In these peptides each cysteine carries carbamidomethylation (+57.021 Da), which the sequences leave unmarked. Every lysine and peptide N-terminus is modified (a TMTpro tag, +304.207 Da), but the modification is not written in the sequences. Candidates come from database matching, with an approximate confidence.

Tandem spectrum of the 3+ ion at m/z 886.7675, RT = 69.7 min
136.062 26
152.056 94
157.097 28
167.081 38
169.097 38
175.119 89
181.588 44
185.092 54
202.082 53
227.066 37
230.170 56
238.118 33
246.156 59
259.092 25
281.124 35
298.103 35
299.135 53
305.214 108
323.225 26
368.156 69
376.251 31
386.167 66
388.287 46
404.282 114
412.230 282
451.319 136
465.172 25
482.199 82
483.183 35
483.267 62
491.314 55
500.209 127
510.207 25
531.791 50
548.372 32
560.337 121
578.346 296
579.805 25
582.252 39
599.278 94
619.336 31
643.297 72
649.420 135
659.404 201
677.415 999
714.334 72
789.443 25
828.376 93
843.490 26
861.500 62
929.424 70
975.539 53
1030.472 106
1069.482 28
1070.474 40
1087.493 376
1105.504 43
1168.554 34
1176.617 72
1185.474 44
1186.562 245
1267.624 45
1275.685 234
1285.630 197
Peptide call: VSSVPSNSNVVVGTTNACAPS[+79.9663]AR
Confidence: 0.99
PTMs: phosphorylation on S21 | Molecular formula: C100[13C]7H182N31[15N]2O41PS | Calculated mass: 2657.2805 Da | Share of listed intensity explained: 80% | Bond coverage: 12 of 22 | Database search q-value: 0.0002 | Order not fixed by the main ion series: P5-S6, S8-N9, G13-A19, P20-S21
Explained peaks:
b4: 677.415
y11-98: 1087.493
b3: 578.346
y4-98: 412.230
y12-98: 1186.562
b10: 1275.685
b4-18: 659.404
y13-98: 1285.630
a4: 649.420
int. PSNSN: 500.209
b3-18: 560.337
b1: 404.282
intact tag: 305.214
y10-98: 1030.472
int. PSNSNV: 599.278
y8-98: 828.376
y1: 175.119
y6-98: 643.297
y7-98: 714.334
b9: 1176.617
y9-98: 929.424
int. PSNS: 386.167
y5-98: 483.267
b6: 861.500
y2: 246.156
b2: 491.314
int. PS: 185.092
int. PSN: 299.135
b7: 975.539
int. SN: 202.082
y11: 1185.474
int. PS-18: 167.081
int. AP: 169.097
int. PSN-18: 281.124
int. VG: 157.097
b6-18: 843.490
y4: 510.207

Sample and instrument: Sample source (organism): Mus musculus. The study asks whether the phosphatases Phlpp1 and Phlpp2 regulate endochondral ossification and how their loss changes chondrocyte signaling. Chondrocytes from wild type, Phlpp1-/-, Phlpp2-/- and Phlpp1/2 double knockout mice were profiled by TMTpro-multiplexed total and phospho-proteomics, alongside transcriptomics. The sample: material: chondrocytes; extract: phosphopeptide enriched (Fe-NTA); fraction: 10. The digestion used trypsin. The instrument in this experiment was Orbitrap Fusion Lumos.